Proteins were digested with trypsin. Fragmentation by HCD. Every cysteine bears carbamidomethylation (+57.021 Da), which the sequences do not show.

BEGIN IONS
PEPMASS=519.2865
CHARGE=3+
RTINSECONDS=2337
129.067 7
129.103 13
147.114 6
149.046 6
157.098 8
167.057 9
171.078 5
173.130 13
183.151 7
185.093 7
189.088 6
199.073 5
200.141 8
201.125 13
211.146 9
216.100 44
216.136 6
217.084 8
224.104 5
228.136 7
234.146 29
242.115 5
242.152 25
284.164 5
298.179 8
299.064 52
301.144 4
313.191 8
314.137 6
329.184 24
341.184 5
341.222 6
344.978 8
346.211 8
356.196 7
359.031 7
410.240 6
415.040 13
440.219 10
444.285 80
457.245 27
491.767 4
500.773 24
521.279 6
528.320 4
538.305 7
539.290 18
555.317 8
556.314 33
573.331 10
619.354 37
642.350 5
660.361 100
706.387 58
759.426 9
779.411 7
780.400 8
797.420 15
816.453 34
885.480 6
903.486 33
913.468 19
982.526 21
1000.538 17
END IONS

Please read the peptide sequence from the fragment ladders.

Since the precursor at m/z 519.2865 has charge 3+, its neutral mass is 1554.838 Da.

y series (read from the C-terminus; start 19.018, water plus a proton):
y1 147.114: +128.096 = K
y2 234.146: +87.032 = S
y4 444.285: +210.139 = a gap (could be L/I + P, in either order)
y5 573.331: +129.046 = E
y6 660.361: +87.030 = S
y7 759.426: +99.065 = V
y8 816.453: +57.027 = G
y9 903.486: +87.033 = S
y10 1000.538: +97.052 = P
From the last y ion to the whole peptide (MH+): 555.31 = a gap (residues unknown)

b series, N-terminal residue first, counted from a proton (1.007):
b2 216.100: +215.093 = a gap (could be N + T, or Q + S, in either order)
b3 329.184: +113.084 = L/I
b4 457.245: +128.061 = Q
b5 556.314: +99.069 = V
b? 797.420: +241.106 = a gap (residues unknown)

Reading, N- to C-terminus: [215.093 Da]LQVPSGVSE[210.139 Da]SK (unresolved stretches are given as masses). L = Leu or Ile.

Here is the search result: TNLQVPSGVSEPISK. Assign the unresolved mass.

215.093: TN, 215.091 by calculation
210.139: PI, 210.137 by calculation
Whole peptide: calculated 1554.825 Da, measured 1554.838.

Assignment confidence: 99%
Peaks accounted for: 660.36 is y6; 444.29 is y4; 216.10 is b2; 816.45 is y8; 556.31 is b5; 903.49 is y9; 234.15 is y2; 457.25 is b4; 242.15 is internal LQ; 329.18 is b3; 500.77 is y10^2; 982.53 is y10-H2O; 539.29 is b5-NH3; 1000.54 is y10; 797.42 is b8; 129.10 is y1-H2O; 201.13 is internal IS; 173.13 is internal IS-CO; 440.22 is b4-NH3; 573.33 is y5; 211.15 is internal PI; 759.43 is y7; 298.18 is internal PIS; 217.08 is internal SE; 780.40 is b8-NH3; 200.14 is internal NL-CO; 555.32 is y5-H2O; 157.10 is internal GV; 538.31 is b5-H2O; 185.09 is internal PS; 228.14 is internal NL; 779.41 is b8-H2O; 183.15 is internal PI-CO; 356.20 is internal NLQ; 314.14 is internal SEP; 885.48 is y9-H2O; 147.11 is y1; 189.09 is internal SE-CO; 216.14 is y2-H2O; 341.22 is internal LQV; 341.18 is internal VPSG; 224.10 is internal PSG-H2O; 199.07 is b2-NH3; 642.35 is y6-H2O; 242.12 is internal PSG; 284.16 is internal VPS; 491.77 is y10-H2O^2; 528.32 is a5